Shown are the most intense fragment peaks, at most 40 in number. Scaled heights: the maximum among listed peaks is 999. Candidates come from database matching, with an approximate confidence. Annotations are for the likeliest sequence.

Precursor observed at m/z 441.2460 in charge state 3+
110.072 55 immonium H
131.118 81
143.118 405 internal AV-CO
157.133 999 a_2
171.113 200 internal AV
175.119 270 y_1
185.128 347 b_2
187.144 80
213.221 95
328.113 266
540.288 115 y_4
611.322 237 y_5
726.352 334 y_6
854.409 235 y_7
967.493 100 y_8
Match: AIAVLQDAHLDR
Reliability: almost certain
Modified residues: none
Chemical formula: C57H96N18O18
Precursor mass error: +0.9 ppm
Explained intensity: 86%
Backbone bonds with an ion: 7 of 11
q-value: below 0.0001
Source protein: Pyrroline-5-carboxylate reductase (proC, A0AAJ5VCL2)
Location: 248-259
Order not fixed by the main ion series: A1-I2, A3-V4, H9-D11

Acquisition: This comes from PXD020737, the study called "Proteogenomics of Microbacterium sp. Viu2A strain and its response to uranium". organism=Microbacterium sp. The sample: strain: Viu2A. The protein sample was treated with trypsin for digestion. Which instrument? Q Exactive HF.